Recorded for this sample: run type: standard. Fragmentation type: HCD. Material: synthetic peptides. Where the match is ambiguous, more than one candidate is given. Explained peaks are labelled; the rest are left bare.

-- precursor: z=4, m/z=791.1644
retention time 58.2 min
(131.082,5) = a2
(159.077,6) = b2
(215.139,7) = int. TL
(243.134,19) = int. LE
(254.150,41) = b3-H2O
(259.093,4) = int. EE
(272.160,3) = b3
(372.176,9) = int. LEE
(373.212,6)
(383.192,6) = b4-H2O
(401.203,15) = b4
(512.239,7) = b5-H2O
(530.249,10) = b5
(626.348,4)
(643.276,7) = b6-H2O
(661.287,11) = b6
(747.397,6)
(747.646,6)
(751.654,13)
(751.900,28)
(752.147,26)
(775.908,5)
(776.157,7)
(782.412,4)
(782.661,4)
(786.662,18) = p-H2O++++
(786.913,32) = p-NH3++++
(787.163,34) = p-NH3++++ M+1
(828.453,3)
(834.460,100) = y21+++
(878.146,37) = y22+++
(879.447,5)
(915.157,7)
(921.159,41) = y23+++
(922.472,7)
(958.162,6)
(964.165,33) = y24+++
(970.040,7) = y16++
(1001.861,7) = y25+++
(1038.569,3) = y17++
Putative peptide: GTLEEMPTVQHPFLNVFELERLLYTGK [fairly high, 90%]
Molecular formula: C145H225N35O42S
Theoretical neutral mass: 3160.6267 Da
Explained intensity: 77%
Bond coverage: 7 of 26
Order not fixed by the main ion series: G1-T2, P7-Q10, P12-K27